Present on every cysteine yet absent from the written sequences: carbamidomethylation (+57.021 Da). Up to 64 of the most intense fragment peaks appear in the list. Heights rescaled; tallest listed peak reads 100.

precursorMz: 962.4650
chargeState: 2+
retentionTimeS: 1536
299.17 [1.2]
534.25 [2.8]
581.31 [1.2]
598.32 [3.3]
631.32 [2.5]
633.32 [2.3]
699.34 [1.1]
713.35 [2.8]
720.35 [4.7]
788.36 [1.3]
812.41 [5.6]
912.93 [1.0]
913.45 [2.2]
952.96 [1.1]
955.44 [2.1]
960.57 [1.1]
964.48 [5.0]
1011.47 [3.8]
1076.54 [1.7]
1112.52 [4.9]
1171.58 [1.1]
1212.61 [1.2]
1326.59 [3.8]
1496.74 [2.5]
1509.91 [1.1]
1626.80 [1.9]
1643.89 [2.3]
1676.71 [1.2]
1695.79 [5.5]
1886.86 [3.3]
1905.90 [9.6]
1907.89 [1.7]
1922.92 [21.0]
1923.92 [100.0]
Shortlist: {"VQAEGIDVTYQSVACQR": 0.99}
PTMs: only the fixed ones | Formula: C80H130N24O29S | Explained intensity: 69% | Cleavages seen: 11 of 16 | Precursor neutral mass: 1922.915 Da | Peptide ends: one end was not made by the enzyme | Stretches of unproven order: Q2-A3, G5-I6, A14-R17
Ion assignments: b3 at 299.17, y4 at 534.25, b6 at 598.32, y5 at 633.32, b7 at 713.35, y6 at 720.35, b8 at 812.41, y16^2 at 912.93, b9 at 913.45, y8 at 1011.47, b10 at 1076.54, y9 at 1112.52, y11 at 1326.59, y13 at 1496.74, p at 1923.92

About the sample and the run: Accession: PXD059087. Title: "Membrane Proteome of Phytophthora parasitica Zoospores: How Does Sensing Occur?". This one is from Phytophthora nicotianae. Proteolysis was carried out with trypsin. Data acquired on timsTOF Pro.